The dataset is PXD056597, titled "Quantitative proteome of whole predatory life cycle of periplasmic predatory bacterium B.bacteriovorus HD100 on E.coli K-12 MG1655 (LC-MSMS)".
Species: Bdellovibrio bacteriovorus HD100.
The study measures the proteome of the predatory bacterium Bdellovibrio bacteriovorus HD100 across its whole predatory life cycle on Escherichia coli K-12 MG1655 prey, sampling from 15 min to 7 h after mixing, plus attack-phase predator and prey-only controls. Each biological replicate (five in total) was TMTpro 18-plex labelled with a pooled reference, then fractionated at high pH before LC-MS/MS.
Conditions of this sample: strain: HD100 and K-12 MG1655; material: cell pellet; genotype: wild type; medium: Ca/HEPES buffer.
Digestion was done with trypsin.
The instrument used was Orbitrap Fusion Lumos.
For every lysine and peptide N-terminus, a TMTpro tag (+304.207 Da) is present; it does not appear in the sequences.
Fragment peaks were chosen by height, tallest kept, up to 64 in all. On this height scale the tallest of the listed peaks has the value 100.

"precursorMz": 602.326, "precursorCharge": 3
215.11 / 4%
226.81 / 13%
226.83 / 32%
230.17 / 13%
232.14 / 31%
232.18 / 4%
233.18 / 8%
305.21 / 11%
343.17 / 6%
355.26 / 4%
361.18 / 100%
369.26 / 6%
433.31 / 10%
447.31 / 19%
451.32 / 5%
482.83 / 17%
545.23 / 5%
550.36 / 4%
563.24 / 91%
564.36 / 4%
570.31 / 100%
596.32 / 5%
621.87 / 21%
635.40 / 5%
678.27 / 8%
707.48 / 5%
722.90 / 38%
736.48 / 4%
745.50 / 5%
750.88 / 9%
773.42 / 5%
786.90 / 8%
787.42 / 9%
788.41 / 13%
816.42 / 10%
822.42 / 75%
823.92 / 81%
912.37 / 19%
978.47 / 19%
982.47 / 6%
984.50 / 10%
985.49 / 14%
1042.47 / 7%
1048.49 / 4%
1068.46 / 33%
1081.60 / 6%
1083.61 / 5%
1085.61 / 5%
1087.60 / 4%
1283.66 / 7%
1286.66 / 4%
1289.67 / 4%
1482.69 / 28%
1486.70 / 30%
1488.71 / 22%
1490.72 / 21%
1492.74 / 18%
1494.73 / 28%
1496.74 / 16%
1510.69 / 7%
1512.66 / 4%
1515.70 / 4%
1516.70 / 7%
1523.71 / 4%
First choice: KGVAYDSDEGR [firm]
Chemical formula: C65[13C]14H127N17[15N]4O26; Explained intensity: 38%; Cleavages seen: 7 of 10; Taxon: Bdellovibrio bacteriovorus; Precursor neutral mass: 1803.956 Da; Residues whose order the peaks leave open: G2-V3, S7-D8, G10-R11
Explained peaks:
ion	m/z
y2-NH3	215.11
y2	232.14
intact tag	305.21
y3-H2O	343.17
y3	361.18
b1 2+	369.26
b3 2+	447.31
b4 2+	482.83
y5-H2O	545.23
y5	563.24
b5 2+	564.36
precursor-H2O 3+	596.32
b6 2+	621.87
y6	678.27
b8 2+	722.90
b9 2+	787.42
y8	912.37
y10	1068.46